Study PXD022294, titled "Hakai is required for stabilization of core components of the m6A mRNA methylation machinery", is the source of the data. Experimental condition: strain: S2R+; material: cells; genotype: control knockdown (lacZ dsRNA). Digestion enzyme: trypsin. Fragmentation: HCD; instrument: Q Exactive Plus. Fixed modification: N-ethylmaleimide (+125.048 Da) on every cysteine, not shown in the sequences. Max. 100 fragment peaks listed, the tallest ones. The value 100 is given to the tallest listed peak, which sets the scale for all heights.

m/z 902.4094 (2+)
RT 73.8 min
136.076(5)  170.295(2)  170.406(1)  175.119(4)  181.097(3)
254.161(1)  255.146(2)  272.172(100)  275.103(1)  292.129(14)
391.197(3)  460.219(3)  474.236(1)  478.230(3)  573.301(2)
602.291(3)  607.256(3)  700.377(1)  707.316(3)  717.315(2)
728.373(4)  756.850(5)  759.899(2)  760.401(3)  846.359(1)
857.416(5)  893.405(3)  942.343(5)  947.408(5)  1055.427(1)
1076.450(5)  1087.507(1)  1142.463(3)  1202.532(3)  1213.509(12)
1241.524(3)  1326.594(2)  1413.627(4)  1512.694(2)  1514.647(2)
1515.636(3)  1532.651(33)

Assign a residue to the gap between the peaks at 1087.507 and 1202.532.
For a gap of 115.025, the match is aspartate (D), with residue mass 115.027.

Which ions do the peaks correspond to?
175.119 is y1, 272.172 is y2, 602.291 is y5, 717.315 is y6, 846.359 is y7, 947.408 is y8, 1076.450 is y9, 1213.509 is y10, 607.256 is y10²⁺, 1326.594 is y11, 1413.627 is y12, 707.316 is y12²⁺, 1512.694 is y13, 756.850 is y13²⁺, 292.129 is b2, 391.197 is b3, 478.230 is b4, 728.373 is b6, 857.416 is b7, 1087.507 is b9, 1202.532 is b10, 1532.651 is b13, 254.161 is y2-H2O, 255.146 is y2-NH3, 275.103 is b2-NH3, 460.219 is b4-H2O, 573.301 is b5-H2O, 1514.647 is b13-H2O, 1515.636 is b13-NH3, 700.377 is a6, 893.405 is precursor-H2O²⁺, 136.076 is imm Y

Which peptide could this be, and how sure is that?
YQVSIHETEDTNDPR (confidence 0.99)

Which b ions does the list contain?
b2, b3, b4, b6, b7, b9, b10 and b13.